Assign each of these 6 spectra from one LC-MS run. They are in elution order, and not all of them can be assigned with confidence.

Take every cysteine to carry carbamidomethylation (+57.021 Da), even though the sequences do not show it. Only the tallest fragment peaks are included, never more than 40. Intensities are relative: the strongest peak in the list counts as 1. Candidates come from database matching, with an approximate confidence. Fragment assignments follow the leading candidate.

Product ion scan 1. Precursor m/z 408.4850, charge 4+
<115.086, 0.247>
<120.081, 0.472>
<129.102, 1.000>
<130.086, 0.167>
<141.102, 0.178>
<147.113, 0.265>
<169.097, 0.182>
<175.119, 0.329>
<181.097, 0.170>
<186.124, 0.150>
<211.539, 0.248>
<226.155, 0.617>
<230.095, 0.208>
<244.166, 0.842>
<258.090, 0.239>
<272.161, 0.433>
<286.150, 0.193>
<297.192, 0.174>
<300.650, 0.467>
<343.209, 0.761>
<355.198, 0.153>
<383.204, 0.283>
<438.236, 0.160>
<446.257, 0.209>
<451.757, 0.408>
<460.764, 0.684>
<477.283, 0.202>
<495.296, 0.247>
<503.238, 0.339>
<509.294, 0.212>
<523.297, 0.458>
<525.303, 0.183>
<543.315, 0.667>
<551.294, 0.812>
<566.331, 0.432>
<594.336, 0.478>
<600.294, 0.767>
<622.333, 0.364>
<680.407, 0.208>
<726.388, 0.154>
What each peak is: 129.102 [y1-H2O] | 130.086 [y1-NH3] | 147.113 [y1] | 226.155 [y2-H2O] | 244.166 [y2] | 272.161 [y5++] | 297.192 [internal APK] | 438.236 [internal PAPTA] | 446.257 [y4] | 451.757 [b9-H2O++] | 460.764 [b9++] | 495.296 [internal PTAPK] | 509.294 [b10++] | 525.303 [y5-H2O] | 543.315 [y5]
Peptide matches:
1. EPAPTAPKKPAPTTPK, 90%
Calculated monoisotopic mass: 1629.9090 Da
Precursor error: +1.2 ppm
Measured neutral mass: 1629.911 Da

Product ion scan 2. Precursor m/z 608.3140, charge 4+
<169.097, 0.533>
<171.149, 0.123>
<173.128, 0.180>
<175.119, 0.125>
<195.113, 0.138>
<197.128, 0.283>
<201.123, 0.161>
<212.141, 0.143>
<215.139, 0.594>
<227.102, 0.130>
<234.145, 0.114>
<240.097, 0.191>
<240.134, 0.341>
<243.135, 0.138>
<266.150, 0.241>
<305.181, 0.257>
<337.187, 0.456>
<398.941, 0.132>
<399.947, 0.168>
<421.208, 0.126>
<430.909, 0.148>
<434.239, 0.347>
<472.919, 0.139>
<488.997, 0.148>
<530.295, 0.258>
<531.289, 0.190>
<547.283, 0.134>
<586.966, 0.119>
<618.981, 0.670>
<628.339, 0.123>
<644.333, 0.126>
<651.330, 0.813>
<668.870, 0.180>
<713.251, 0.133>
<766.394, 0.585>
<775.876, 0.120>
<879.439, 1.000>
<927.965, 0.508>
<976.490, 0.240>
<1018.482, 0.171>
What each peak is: 169.097 [internal AP] | 195.113 [internal PP] | 212.141 [a3] | 227.102 [internal PE] | 234.145 [y2] | 240.134 [b3] | 266.150 [internal PAP] | 305.181 [y3] | 337.187 [internal APAP] | 421.208 [internal PPPE] | 434.239 [internal PAPAP] | 531.289 [internal PAPAPP] | 618.981 [y16+++] | 644.333 [y11-H2O++] | 651.330 [y17+++] | 766.394 [y13++] | 879.439 [y15++] | 927.965 [y16++] | 976.490 [y17++]
Peptide matches:
1. AAPAPAPPPEPERPKEVEFDASK, 90%
Calculated monoisotopic mass: 2429.2227 Da
Precursor error: +1.7 ppm
Measured neutral mass: 2429.227 Da

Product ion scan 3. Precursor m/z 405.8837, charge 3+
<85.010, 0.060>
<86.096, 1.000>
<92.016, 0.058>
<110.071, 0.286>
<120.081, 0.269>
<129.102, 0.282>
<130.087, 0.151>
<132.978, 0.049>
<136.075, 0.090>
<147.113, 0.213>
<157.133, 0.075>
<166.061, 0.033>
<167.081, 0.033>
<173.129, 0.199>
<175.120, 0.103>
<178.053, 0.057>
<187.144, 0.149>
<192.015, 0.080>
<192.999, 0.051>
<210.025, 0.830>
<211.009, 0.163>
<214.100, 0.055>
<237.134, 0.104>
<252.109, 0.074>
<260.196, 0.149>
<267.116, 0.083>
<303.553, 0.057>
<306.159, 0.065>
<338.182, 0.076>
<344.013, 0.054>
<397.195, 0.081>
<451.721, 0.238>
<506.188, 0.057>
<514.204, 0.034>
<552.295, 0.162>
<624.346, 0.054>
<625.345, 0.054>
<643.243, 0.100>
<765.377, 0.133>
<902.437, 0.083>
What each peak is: 86.096 [imm. L/I] | 110.071 [imm. H] | 120.081 [imm. F] | 129.102 [y1-H2O] | 130.087 [y1-NH3] | 147.113 [y1] | 187.144 [a2] | 237.134 [internal VH] | 252.109 [internal HN] | 260.196 [y2] | 338.182 [internal TVH] | 451.721 [y7++] | 506.188 [internal NFDE] | 514.204 [internal HNFD] | 765.377 [y6] | 902.437 [y7]
Peptide matches:
1. LTVHNFDELK, 90%
Calculated monoisotopic mass: 1214.6295 Da
Precursor error: -0.2 ppm
Measured neutral mass: 1214.629 Da

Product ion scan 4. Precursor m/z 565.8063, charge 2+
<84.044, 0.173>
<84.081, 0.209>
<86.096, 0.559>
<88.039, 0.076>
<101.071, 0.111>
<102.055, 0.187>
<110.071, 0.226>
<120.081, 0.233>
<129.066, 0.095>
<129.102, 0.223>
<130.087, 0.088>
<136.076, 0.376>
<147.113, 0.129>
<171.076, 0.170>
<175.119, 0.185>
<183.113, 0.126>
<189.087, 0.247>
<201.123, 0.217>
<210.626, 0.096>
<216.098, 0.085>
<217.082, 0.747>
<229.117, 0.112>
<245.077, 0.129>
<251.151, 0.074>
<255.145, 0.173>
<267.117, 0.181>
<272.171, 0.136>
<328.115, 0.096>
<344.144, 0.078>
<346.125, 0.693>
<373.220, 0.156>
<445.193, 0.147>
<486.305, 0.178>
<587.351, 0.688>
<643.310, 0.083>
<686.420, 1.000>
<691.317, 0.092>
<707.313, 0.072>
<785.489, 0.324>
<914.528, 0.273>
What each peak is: 84.044 [imm. E-H2O] | 86.096 [imm. L/I] | 88.039 [imm. D] | 102.055 [imm. E] | 175.119 [y1] | 183.113 [internal VT-H2O] | 189.087 [a2] | 201.123 [internal VT] | 217.082 [b2] | 229.117 [internal EV] | 245.077 [internal DE] | 255.145 [y2-NH3] | 272.171 [y2] | 328.115 [b3-H2O] | 344.144 [internal DEV] | 346.125 [b3] | 373.220 [y3] | 445.193 [b4] | 486.305 [y4] | 587.351 [y5] | 686.420 [y6] | 785.489 [y7] | 914.528 [y8]
Peptide matches:
1. TDEVVTLTPR, 99%
Calculated monoisotopic mass: 1129.5979 Da
Precursor error: +0.1 ppm
Measured neutral mass: 1129.598 Da

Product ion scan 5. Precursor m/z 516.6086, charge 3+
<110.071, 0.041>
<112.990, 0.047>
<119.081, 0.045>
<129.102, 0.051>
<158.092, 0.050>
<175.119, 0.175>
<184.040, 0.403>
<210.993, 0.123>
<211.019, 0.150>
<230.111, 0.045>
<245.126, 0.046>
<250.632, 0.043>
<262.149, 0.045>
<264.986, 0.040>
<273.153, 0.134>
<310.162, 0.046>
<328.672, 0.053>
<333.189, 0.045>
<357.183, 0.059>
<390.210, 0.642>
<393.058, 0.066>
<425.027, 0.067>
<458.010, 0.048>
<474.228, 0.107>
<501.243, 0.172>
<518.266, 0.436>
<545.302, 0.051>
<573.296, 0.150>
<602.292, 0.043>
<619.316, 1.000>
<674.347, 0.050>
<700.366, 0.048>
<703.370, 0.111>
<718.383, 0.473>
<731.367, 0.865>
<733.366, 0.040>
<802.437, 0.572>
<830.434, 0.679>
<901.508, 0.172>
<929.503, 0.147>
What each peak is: 158.092 [y1-NH3] | 175.119 [y1] | 230.111 [internal TQ] | 245.126 [y2-NH3] | 250.632 [y5-H2O++] | 262.149 [y2] | 310.162 [y6++] | 328.672 [b5-H2O++] | 333.189 [y3] | 357.183 [b6-H2O++] | 390.210 [y4] | 474.228 [b3] | 501.243 [y5-NH3] | 518.266 [y5] | 545.302 [a4] | 573.296 [b4] | 602.292 [y6-NH3] | 619.316 [y6] | 674.347 [b5] | 703.370 [a6] | 718.383 [y7] | 731.367 [b6] | 802.437 [a7] | 830.434 [b7] | 901.508 [a8] | 929.503 [b8]
Peptide matches:
1. RMWVTGVVTQGASR, 99%
Calculated monoisotopic mass: 1546.8038 Da
Precursor error: +0.1 ppm
Measured neutral mass: 1546.804 Da

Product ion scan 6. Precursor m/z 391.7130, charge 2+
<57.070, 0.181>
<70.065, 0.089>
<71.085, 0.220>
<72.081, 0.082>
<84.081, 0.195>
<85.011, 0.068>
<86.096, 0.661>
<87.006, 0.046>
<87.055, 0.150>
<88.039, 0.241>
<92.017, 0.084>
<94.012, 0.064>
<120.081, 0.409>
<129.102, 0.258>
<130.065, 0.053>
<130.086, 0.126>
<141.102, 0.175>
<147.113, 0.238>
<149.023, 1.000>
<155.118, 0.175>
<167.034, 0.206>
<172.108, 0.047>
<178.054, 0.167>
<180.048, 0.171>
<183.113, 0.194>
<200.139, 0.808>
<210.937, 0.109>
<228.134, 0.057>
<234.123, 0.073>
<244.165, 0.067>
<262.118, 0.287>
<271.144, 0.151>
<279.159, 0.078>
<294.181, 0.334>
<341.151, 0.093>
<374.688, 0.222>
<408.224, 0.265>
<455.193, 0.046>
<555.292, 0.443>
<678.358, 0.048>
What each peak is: 84.081 [imm. K-NH3] | 129.102 [y1-H2O] | 130.086 [y1-NH3] | 147.113 [y1] | 183.113 [b2-NH3] | 200.139 [b2]
Peptide matches:
1. KAAAYMK, 75%
2. something unlisted, 25%
Measured neutral mass: 781.411 Da

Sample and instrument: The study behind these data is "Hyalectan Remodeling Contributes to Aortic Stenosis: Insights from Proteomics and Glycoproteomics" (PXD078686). The sample comes from Homo sapiens. Sample conditions: material: aortic valve leaflet; extract: 4 M guanidine hydrochloride extract (core matrisome), deglycosylated. Cleavage enzyme: trypsin. Tandem mass spectra were obtained on Q Exactive HF by means of HCD fragmentation.